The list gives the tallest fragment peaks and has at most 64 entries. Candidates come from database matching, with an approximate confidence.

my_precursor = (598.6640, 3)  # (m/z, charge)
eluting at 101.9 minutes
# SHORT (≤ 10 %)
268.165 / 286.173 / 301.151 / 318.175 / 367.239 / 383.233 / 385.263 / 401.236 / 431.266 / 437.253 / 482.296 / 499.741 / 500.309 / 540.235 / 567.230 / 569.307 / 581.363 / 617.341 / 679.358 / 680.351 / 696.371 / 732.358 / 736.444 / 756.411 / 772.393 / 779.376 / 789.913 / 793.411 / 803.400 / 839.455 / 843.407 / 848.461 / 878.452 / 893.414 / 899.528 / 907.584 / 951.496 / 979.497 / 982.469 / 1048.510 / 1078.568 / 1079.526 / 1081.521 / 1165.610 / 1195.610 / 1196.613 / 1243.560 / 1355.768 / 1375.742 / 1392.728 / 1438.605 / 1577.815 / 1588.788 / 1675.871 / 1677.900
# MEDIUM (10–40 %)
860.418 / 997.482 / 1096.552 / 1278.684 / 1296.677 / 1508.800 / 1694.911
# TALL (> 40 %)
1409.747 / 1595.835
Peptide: VVSVLTVVHQDWLNGK - 99%
Mods: none | Precursor error: -7.5 ppm | Explained intensity: 79% | Bond coverage: 13 of 15 | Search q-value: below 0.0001 | From protein: Immunoglobulin heavy constant gamma 2 (IGHG2, P01859) | Residues: 181-196 | Organism: Homo sapiens | Measured neutral mass: 1792.970 Da | Residues whose order the peaks leave open: N14-K16
Explained peaks: 268.165: b3-H2O | 286.173: b3 | 301.151: y3-NH3 | 318.175: y3 | 367.239: b4-H2O | 401.236: int. SVLT | 431.266: y4 | 567.230: int. HQDW | 581.363: b6-H2O | 617.341: y5 | 696.371: y12-H2O++ | 732.358: y6 | 789.913: y14-NH3++ | 839.455: y15-NH3++ | 843.407: y7-NH3 | 860.418: y7 | 997.482: y8 | 1079.526: y9-NH3 | 1096.552: y9 | 1195.610: y10 | 1278.684: y11-H2O | 1296.677: y11 | 1392.728: y12-NH3 | 1409.747: y12 | 1508.800: y13 | 1577.815: y14-H2O | 1595.835: y14 | 1677.900: y15-NH3 | 1694.911: y15

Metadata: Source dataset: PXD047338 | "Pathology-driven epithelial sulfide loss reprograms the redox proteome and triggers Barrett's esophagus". Source species: Homo sapiens. Sample details: material: esophageal biopsy. The digesting enzyme was trypsin. MS instrument: timsTOF Pro 2.